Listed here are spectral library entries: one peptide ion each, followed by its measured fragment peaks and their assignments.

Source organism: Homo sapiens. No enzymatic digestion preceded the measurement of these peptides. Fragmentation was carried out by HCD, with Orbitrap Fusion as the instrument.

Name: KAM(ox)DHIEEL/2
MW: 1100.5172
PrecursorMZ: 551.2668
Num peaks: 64
84.045 62 immonium E-H2O
84.081 999 immonium K-NH3
86.097 819 immonium L/I
101.108 50 a1
102.055 73 immonium E
110.072 355 immonium H
129.103 639
132.103 207 y1
173.486 101
177.103 47
197.130 138
215.140 46
223.157 125
225.100 47
227.104 79
231.100 61
241.083 60
243.136 314 y2-H2O
251.152 136
253.095 64
259.094 56
261.146 57 y2
286.138 58
300.136 91 b5++
316.152 146
372.178 50 y3-H2O
399.239 47
407.203 60
421.201 297 b7++
453.722 61
462.203 51 b4
471.724 55
475.278 45
485.722 374 b8++
492.771 68
493.767 57
507.276 81
519.271 83 p-CH4SO++
519.733 68
519.805 332
529.206 63
535.266 208 b5-CH4SO
542.264 96 p-H2O++
542.305 46
542.805 47
543.291 96
582.239 71 b5-NH3
599.266 459 b5
620.354 47
648.352 98 b6-CH4SO
684.349 53
712.350 135 b6
713.292 52
714.383 63
777.393 74 b7-CH4SO
787.454 49
827.469 322
841.394 173 b7
851.467 86
856.436 53
910.506 355
970.442 78 b8
973.440 64 y8
974.504 229
Assignment confidence: 98%